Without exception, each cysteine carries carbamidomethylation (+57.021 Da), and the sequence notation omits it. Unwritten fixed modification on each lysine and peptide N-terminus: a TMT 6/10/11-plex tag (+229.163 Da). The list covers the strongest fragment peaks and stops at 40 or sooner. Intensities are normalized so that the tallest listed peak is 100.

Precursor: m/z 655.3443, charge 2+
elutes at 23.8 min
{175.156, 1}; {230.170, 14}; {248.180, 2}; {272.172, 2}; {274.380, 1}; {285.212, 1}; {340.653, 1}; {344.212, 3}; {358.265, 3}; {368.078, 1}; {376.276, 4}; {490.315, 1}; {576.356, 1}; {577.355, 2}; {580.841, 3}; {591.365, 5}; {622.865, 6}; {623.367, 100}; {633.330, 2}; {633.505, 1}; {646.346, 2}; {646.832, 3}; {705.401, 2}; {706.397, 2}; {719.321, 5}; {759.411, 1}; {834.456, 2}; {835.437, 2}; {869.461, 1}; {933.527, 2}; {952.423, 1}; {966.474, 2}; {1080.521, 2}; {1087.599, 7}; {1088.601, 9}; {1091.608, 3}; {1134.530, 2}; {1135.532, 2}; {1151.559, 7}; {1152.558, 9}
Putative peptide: NMEDTNK
Match confidence: 0.90
Could also be: none found
Mods: only the fixed ones
Elemental formula: C48[13C]8H94N12[15N]2O19S
Theoretical neutral mass: 1308.6749 Da
Bond coverage: 6 of 6
Protein match: Sulfotransferase (LOC101091113, A0ABI7XJ22)
Location: 17-23
Species: Felis catus
Observed mass: 1308.674 Da
Peak labels:
{175.156, 1} [?]; {230.170, 14} [tag ion]; {248.180, 2} [?]; {272.172, 2} [?]; {274.380, 1} [?]; {285.212, 1} [?]; {340.653, 1} [?]; {344.212, 3} [b1]; {358.265, 3} [y1-H2O]; {368.078, 1} [?]; {376.276, 4} [y1]; {490.315, 1} [y2]; {576.356, 1} [?]; {577.355, 2} [?]; {580.841, 3} [?]; {591.365, 5} [y3]; {622.865, 6} [?]; {623.367, 100} [?]; {633.330, 2} [?]; {633.505, 1} [?]; {646.346, 2} [?]; {646.832, 3} [p-NH3^2+]; {705.401, 2} [?]; {706.397, 2} [y4]; {719.321, 5} [b4]; {759.411, 1} [?]; {834.456, 2} [?]; {835.437, 2} [y5]; {869.461, 1} [?]; {933.527, 2} [?]; {952.423, 1} [?]; {966.474, 2} [y6]; {1080.521, 2} [?]; {1087.599, 7} [?]; {1088.601, 9} [?]; {1091.608, 3} [?]; {1134.530, 2} [?]; {1135.532, 2} [?]; {1151.559, 7} [?]; {1152.558, 9} [?]

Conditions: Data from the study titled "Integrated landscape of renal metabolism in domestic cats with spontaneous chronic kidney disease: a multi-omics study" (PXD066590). The sample comes from Felis catus. The sample: material: kidney cortex. Digestion of the proteins employed trypsin. Mass spectrometer used: Orbitrap Fusion Lumos.